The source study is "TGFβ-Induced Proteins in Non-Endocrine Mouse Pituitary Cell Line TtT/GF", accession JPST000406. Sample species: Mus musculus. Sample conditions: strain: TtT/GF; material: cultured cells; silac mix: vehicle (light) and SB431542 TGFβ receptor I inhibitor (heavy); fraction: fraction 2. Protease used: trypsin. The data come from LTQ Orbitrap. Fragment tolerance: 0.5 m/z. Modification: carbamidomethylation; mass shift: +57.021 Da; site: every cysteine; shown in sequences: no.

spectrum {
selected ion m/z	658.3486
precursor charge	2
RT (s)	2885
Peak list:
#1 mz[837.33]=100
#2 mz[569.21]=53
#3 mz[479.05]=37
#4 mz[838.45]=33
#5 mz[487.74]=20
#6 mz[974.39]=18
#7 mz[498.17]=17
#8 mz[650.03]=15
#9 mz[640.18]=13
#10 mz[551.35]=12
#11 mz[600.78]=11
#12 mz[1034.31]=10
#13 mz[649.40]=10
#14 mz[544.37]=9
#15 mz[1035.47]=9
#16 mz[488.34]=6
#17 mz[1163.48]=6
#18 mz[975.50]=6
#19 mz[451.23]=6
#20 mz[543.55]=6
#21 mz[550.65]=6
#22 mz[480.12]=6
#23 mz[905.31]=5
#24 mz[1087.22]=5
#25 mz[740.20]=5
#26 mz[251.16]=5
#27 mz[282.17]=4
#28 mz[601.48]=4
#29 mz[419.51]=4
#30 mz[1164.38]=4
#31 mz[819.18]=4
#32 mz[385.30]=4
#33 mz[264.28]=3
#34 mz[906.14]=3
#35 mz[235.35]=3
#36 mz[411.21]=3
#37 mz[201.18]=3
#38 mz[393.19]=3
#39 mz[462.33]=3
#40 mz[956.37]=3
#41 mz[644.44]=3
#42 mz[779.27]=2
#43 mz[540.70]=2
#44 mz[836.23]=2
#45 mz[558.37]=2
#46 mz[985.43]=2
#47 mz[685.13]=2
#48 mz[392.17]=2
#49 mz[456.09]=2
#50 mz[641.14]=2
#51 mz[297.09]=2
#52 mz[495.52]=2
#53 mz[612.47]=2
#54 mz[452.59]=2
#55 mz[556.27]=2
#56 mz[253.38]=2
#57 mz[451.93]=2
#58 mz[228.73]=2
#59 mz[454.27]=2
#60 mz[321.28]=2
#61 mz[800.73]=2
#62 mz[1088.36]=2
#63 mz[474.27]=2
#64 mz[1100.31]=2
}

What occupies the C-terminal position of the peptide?
Lysine (K)

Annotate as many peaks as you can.
282.17 = y2+ +EK[+6.0201], 411.21 = y3+ +E, 740.20 = y6+ +SLE, 837.33 = y7+ +P, 974.39 = y8+ +H, 487.74 = y8++, 544.37 = y9++ +L, 600.78 = y10++ +L, 479.05 = b4+, 905.31 = b8+, 1034.31 = b9+ +E, 1163.48 = b10+ +E, 393.19 = y3-H2O+, 819.18 = y7-H2O+, 956.37 = y8-H2O+, 451.23 = a4+, 649.40 = p-H2O++, 650.03 = p-NH3++, 480.12 = b4+ M+1, 838.45 = y7+ M+1, 906.14 = b8+ M+1, 975.50 = y8+ M+1, 1164.38 = b10+ M+1

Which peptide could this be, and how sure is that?
DLLHPSLEEEK[+6.0201] (prob. 99%)